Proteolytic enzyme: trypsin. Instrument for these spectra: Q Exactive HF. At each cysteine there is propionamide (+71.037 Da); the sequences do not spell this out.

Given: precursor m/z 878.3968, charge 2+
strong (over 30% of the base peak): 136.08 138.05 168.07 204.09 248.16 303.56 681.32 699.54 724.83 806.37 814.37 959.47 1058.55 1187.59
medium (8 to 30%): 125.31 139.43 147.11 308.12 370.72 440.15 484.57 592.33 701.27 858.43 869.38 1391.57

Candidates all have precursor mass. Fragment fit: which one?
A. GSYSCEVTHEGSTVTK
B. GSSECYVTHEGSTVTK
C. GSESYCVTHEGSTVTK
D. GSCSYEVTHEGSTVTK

A fits best.

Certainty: almost certain, 99%
Assigned peaks: imm. Y (136.08), y1 (147.11), y2 (248.16), b3 (308.12), y6 (592.33), y12++ (681.32), y13++ (724.83), y14++ (806.37), y8 (858.43), prec-H2O++ (869.38), y9 (959.47), y10 (1058.55), y11 (1187.59), b13-H2O (1391.57)